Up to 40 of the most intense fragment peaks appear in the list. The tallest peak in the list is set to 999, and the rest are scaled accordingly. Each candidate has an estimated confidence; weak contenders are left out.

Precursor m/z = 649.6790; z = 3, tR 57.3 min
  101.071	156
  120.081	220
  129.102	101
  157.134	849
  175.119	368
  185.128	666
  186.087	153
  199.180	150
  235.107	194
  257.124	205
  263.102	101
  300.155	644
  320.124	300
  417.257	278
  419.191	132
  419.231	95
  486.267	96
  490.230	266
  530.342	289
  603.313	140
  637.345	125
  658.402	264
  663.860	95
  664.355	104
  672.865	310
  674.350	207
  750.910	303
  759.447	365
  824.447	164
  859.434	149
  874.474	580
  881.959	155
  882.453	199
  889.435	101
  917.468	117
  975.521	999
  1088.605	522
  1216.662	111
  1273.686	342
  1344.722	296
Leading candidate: LADFGVAGQLTDTQIKRN - 99%
Mods: none
Monoisotopic mass: 1946.0221 Da
Precursor mass error: -3.6 ppm
Intensity explained: 89%
Observed mass: 1946.015 Da
Order not fixed by the main ion series: G5-V6, K16-N18
Matched peaks: 101.07 Imm-Q; 120.08 Imm-F; 157.13 a2; 185.13 b2; 186.09 internal GQ; 235.11 internal DF-CO; 257.12 internal AGQ; 263.10 internal DF; 300.16 b3; 320.12 internal DFG; 417.26 y3; 419.19 internal DFGV; 530.34 y4; 603.31 b6; 637.35 y11²⁺; 658.40 y5; 663.86 y12-H2O²⁺; 664.36 y12-NH3²⁺; 672.87 y12²⁺; 674.35 b7; 750.91 y14²⁺; 759.45 y6; 824.45 y15²⁺; 859.43 b9; 874.47 y7; 881.96 y16²⁺; 882.45 y16²⁺ 13C; 917.47 y17²⁺; 975.52 y8; 1088.61 y9; 1216.66 y10; 1273.69 y11; 1344.72 y12

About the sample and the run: The sample analysed here came from Homo sapiens. Experimental condition: extract: K-GG peptide immunoprecipitation; dose: 10 mg protein input. Method used for fragmentation: HCD.